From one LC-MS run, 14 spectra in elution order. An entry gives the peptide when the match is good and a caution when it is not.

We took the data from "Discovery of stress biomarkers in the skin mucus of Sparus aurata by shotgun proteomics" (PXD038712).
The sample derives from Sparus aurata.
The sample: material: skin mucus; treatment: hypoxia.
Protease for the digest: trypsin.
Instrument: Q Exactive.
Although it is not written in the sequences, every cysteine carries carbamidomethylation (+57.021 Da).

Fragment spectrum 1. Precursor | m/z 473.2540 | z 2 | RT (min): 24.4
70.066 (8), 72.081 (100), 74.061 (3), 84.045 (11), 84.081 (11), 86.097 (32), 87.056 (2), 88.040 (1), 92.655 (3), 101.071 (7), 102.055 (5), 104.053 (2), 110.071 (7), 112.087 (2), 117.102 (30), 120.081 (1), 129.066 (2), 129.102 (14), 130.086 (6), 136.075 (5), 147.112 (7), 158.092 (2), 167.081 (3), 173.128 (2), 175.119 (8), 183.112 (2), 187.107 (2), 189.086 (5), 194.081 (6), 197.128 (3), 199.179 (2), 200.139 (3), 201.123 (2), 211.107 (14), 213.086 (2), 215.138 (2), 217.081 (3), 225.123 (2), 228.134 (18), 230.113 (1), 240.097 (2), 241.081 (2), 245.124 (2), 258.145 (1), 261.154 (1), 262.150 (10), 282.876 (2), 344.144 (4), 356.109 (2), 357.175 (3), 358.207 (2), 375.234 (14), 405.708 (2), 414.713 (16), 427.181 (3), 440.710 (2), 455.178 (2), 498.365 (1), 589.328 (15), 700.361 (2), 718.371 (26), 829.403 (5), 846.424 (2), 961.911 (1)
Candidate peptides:
1. VQEDVISR, confident, 99%
Error: +0.8 ppm | Cleavages seen: 6 of 7 | Species: Sparus aurata | Neutral mass: 944.493 Da | Order taken from the database: D4-V5
Fragment annotation: y1 175.12, y2 262.15, y3 375.23, y5 589.33, y6 718.37, y7 846.42, b2 228.13, b3 357.18, y1-NH3 158.09, y2-NH3 245.12, y3-NH3 358.21, y6-H2O 700.36, y7-NH3 829.40, y7-H2O++ 414.71, b2-NH3 211.11, b4-NH3 455.18, a2 200.14, internal IS-CO 173.13, internal IS-H2O 183.11, internal IS 201.12, internal EDV 344.14, imm(V) 72.08, imm(E-H2O) 84.05, imm(L/I) 86.10, imm(D) 88.04, imm(Q) 101.07, imm(E) 102.06, imm(R-NH3) 112.09

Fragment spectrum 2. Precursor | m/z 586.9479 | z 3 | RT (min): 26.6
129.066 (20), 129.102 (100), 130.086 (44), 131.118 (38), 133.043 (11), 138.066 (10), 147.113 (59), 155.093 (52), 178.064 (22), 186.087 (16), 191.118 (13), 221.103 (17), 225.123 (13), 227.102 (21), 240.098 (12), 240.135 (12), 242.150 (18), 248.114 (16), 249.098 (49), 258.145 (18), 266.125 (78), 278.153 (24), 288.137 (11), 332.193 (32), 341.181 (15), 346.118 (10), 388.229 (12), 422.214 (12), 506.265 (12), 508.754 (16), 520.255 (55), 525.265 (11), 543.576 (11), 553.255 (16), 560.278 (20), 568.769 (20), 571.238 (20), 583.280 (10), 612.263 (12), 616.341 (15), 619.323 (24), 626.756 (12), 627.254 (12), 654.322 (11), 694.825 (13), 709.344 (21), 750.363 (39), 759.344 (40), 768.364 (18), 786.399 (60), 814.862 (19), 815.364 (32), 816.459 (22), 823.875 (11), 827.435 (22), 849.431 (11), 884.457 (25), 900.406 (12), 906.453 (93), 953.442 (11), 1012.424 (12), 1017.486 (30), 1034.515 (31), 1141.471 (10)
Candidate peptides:
1. LQENICSRHDEVMK, probable, 90%
Error: +1.7 ppm | Cleavages seen: 5 of 13 | Neutral mass: 1757.822 Da | Order taken from the database: L1-Q2, N4-D10, E11-V12
Fragment annotation: y1 147.11, y2 278.15, y4 506.27, y11++ 694.83, y12++ 759.34, b2 242.15, y1-H2O 129.10, y1-NH3 130.09, y13-NH3++ 814.86, b2-NH3 225.12, imm(C(cam)) 133.04, y13-NH3++ isotope 815.36

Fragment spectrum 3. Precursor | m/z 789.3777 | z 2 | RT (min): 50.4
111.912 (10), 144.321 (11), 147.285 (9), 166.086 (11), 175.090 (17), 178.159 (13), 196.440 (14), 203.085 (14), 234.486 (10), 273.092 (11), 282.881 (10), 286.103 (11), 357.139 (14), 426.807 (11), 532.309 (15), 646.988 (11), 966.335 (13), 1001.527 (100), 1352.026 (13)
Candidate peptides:
1. MATDSAPGDSIGSQLK, possible, 60%
Neutral mass: 1576.741 Da
Fragment annotation: y5 532.31, y10 1001.53, b2 203.09, a2 175.09, internal PGDS 357.14

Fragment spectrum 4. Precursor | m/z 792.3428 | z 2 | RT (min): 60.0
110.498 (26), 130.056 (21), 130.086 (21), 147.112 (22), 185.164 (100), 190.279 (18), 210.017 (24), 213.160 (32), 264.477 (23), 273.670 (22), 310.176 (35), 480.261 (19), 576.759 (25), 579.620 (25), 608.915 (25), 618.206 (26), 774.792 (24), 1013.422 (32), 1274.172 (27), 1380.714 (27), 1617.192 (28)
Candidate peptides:
1. VLNDECDQNWYK, probable, 90%
Error: -0.7 ppm | Cleavages seen: 4 of 11 | Species: Sparus aurata | Neutral mass: 1582.671 Da | Order taken from the database: V1-L2, N3-E5, C6-W10
Fragment annotation: y1 147.11, y2 310.18, y7 1013.42, b2 213.16, y1-NH3 130.09, a2 185.16

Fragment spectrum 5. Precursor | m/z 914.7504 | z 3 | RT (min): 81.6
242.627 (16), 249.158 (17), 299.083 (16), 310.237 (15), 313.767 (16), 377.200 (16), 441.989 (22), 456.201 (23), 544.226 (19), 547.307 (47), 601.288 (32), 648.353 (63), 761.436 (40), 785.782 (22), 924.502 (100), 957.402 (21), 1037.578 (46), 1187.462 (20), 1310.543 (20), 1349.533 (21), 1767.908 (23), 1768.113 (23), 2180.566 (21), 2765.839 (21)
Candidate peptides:
1. EMGRPEEQDDSENSTIYITGLTEK, probable, 90%
Error: -1.6 ppm | Cleavages seen: 8 of 23 | Species: Sparus aurata | Neutral mass: 2741.229 Da | Order taken from the database: E1-Q8, S11-T15, G20-L21, T22-K24
Fragment annotation: y3 377.20, y5 547.31, y6 648.35, y7 761.44, y8 924.50, y9 1037.58, b8 957.40, b10 1187.46, b4-H2O 456.20

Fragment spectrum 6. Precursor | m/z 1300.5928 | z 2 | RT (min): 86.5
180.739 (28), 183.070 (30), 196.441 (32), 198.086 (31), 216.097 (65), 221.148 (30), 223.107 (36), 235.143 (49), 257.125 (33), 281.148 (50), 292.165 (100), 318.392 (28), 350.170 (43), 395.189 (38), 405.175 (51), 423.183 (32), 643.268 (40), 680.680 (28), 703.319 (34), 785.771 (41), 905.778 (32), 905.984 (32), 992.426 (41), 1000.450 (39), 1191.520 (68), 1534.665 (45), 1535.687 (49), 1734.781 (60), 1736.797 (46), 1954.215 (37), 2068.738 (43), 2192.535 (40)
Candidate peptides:
1. GEYKPSGSADQASQQSLYTASYVY, probable, 90%
Error: -0.2 ppm | Cleavages seen: 6 of 23 | Species: Sparus aurata | Neutral mass: 2599.171 Da | Order taken from the database: G1-D10, Q11-A12, S13-Q15, S16-L17, T19-Y22, V23-Y24
Fragment annotation: y2 281.15, y6 703.32, b10 992.43, b12 1191.52, b15 1534.67, b17 1734.78, internal GSA-H2O 198.09, internal GSA 216.10, internal SYV 350.17, internal YTAS 423.18

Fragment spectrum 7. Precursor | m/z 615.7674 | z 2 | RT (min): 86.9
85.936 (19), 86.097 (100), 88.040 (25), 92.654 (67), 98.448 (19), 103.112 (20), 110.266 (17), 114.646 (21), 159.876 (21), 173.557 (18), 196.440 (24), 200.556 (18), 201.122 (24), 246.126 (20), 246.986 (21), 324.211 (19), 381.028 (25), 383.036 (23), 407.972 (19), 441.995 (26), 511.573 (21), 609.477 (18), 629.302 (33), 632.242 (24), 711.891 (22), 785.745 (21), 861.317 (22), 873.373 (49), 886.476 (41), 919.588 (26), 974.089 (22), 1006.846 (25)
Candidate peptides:
1. (+42.01)-SDIDEGFYSR, possible, 60%
Neutral mass: 1229.520 Da
Fragment annotation: y5 629.30, y7 873.37, imm(L/I) 86.10, imm(D) 88.04

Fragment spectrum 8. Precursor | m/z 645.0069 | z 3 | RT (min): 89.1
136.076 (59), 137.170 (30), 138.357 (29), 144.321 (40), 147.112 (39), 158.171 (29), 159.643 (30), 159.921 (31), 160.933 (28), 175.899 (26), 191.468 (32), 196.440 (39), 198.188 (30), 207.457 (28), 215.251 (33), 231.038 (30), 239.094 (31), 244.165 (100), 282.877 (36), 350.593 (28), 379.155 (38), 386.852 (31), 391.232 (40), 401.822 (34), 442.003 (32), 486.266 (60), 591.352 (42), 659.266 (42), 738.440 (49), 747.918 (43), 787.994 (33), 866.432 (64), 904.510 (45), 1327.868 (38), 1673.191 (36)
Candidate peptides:
1. ERVTPPEGYDVVTVFPK, probable, 90%
Error: -0.2 ppm | Cleavages seen: 7 of 16 | Species: Sparus aurata | Neutral mass: 1931.999 Da | Order taken from the database: E1-T4, P5-G8, D10-V12, T13-V14
Fragment annotation: y1 147.11, y2 244.17, y3 391.23, y5 591.35, y8 904.51, b4 486.27, b8 866.43, internal PPEGYD 659.27, imm(Y) 136.08

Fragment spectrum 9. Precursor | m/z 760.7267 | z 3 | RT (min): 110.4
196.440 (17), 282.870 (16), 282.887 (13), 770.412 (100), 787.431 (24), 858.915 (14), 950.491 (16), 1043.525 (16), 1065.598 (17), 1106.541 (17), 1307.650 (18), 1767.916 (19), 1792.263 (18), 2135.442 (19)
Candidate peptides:
1. RSLSELTYSSLCLPENIAAR, possible, 60%
Neutral mass: 2279.158 Da
Fragment annotation: y7 770.41, y9 1043.53, b7 787.43, b8 950.49, b10-H2O 1106.54

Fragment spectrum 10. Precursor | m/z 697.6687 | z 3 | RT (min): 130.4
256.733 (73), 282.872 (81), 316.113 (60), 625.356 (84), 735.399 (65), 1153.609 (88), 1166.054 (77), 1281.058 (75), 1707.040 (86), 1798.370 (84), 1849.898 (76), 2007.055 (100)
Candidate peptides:
1. EGEMYQTVTEGLQTLYTK, possible, 60%
Neutral mass: 2089.984 Da
Fragment annotation: y5 625.36, y10 1153.61, b3 316.11, y6-H2O 735.40

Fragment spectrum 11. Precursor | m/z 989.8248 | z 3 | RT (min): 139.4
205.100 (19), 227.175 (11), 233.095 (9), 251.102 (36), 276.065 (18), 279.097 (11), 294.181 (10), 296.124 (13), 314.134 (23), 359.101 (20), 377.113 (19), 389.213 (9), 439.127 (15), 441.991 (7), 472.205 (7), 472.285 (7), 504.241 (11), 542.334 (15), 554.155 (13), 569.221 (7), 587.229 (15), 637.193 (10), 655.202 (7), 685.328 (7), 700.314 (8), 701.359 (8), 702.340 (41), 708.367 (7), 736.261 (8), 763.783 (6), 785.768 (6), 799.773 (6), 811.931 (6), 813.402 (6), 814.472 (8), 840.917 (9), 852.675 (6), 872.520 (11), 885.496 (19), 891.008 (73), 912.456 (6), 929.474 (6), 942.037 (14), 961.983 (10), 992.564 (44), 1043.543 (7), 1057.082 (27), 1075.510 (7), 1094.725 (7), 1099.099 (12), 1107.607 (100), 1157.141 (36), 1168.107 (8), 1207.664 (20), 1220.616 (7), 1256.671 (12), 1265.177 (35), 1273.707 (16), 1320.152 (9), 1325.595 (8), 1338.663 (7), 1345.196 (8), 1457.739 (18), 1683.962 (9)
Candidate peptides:
1. DYCDTVTETILTNATADRIPIATSGIR, probable, 90%
Error: -4.4 ppm | Cleavages seen: 11 of 26 | Species: Sparus aurata | Neutral mass: 2966.453 Da | Order taken from the database: D1-Y2, L11-D17, R18-I19, P20-R27
Fragment annotation: y8 814.47, y10++ 542.33, y17++ 885.50, y18++ 942.04, y19++ 992.56, y20++ 1057.08, y21++ 1107.61, y22++ 1157.14, y23++ 1207.66, y24++ 1265.18, y25++ 1345.20, b2 279.10, b3 439.13, b4 554.16, b5 655.20, y21-NH3++ 1099.10, y24-NH3++ 1256.67, b5-H2O 637.19, b6-H2O 736.26, a2 251.10, internal IL 227.18, internal CD 276.07, internal CDT-H2O 359.10, internal CDT 377.11

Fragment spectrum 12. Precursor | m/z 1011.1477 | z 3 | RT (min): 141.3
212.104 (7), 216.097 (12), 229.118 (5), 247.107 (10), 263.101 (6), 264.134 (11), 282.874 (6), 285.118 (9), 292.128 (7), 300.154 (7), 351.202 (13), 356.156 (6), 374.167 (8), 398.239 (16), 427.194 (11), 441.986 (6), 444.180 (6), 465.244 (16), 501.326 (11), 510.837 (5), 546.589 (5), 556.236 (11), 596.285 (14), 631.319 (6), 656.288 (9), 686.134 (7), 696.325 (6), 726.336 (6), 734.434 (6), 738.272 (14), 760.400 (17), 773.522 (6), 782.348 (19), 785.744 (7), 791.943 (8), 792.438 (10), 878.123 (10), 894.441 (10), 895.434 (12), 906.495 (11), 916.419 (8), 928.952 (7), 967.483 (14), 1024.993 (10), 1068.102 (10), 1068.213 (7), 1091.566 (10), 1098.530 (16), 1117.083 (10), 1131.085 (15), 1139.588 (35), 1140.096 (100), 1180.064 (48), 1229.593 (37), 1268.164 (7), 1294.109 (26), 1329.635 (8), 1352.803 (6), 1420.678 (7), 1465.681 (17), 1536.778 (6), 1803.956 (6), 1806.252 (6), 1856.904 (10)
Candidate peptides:
1. ASNTAEVYFDNVRVPAECLLGEMGGGFK, probable, 90%
Error: -0.1 ppm | Cleavages seen: 13 of 27 | Species: Sparus aurata | Neutral mass: 3030.421 Da | Order taken from the database: A1-T4, N11-V14, P15-L19, G21-E22, G26-K28
Fragment annotation: y3 351.20, y5 465.24, y6 596.29, y8 782.35, y9 895.43, y14 1465.68, y18++ 967.48, y19++ 1024.99, y20++ 1098.53, y21++ 1180.06, y22++ 1229.59, y23++ 1294.11, y24++ 1329.64, b4 374.17, b4-H2O 356.16, b5-H2O 427.19, b6-H2O 556.24, b7-NH3 656.29, internal AEV 300.15

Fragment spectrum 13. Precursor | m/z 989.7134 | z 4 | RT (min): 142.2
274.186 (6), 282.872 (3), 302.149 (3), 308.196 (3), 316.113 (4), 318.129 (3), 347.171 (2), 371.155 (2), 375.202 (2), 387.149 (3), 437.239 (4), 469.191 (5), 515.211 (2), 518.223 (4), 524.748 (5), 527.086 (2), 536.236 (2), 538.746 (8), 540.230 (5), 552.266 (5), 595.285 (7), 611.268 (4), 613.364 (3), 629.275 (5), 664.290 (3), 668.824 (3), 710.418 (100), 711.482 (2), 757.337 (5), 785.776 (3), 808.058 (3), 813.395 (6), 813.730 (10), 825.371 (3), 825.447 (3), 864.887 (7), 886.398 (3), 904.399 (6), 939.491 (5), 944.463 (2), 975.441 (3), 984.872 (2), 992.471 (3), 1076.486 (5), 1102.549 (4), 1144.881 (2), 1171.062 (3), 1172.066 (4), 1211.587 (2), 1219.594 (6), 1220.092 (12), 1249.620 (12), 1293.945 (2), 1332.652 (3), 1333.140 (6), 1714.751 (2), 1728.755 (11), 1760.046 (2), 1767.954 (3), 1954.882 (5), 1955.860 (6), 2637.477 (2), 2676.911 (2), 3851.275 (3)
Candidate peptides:
1. EIEDAAQFATTDPEPPLEDLCNHIFYNDPPLEVR, probable, 90%
Error: -0.3 ppm | Cleavages seen: 16 of 33 | Species: Sparus aurata | Neutral mass: 3954.824 Da | Order taken from the database: E1-A6, T11-D12, P13-E14, P16-E18, D19-I24, P30-E32, V33-R34
Fragment annotation: y2 274.19, y5 613.36, y6 710.42, y7 825.45, y8 939.49, y9 1102.55, y10 1249.62, y19++ 1171.06, y20++ 1219.59, y20+++ 813.40, y22++ 1332.65, b6 629.28, b7 757.34, b8 904.40, b9 975.44, b10 1076.49, b18 1954.88, y16-H2O++ 992.47, b4-H2O 469.19, b5-H2O 540.23, b6-H2O 611.27, b8-H2O 886.40, internal PPL 308.20, internal EDA 316.11, internal TTD 318.13, internal AQF 347.17, internal EDAA 387.15, internal EPPL 437.24, internal PPLED 552.27, y20+++ isotope 813.73, y20++ isotope 1220.09

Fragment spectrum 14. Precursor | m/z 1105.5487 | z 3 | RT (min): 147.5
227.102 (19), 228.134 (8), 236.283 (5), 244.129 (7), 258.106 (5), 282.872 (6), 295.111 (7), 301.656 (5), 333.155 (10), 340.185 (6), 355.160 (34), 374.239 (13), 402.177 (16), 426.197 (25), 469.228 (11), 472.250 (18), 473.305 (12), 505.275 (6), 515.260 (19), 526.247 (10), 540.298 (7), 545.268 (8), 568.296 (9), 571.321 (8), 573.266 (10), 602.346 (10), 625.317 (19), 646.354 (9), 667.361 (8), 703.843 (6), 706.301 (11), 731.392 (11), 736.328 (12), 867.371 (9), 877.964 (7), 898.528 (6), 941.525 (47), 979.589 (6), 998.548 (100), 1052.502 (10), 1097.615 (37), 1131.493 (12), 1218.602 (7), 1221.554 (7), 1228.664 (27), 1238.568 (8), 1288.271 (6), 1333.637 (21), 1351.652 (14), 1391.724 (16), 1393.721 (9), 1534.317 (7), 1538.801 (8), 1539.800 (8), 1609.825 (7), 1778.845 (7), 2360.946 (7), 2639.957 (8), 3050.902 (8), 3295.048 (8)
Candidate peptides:
1. GFQSILGGEYDALPEQAFYMVGPIEEVVQK, confident, 99%
Error: +0.8 ppm | Cleavages seen: 16 of 29 | Neutral mass: 3313.624 Da | Order taken from the database: G1-Q3, S4-L6, G7-Y10, D11-A12, P14-Q16, P23-I24, V28-K30
Fragment annotation: y3 374.24, y4 473.31, y5 602.35, y6 731.39, y8 941.53, y9 998.55, y10 1097.62, y11 1228.66, y12 1391.72, y13 1538.80, y14 1609.83, b3 333.16, b6 646.35, b10 1052.50, b12 1238.57, b13 1351.65, b4-H2O 402.18, b5-H2O 515.26, b12-NH3 1221.55, b13-H2O 1333.64, internal PE 227.10, internal VQ 228.13, internal EQ 258.11, internal YM 295.11, internal LPE 340.19, internal PEQ 355.16, internal PEQA 426.20, internal PIEE 469.23, internal PIEEV 568.30, internal PEQAF 573.27, internal PIEEVV 667.36, internal PEQAFY 736.33, y13 isotope 1539.80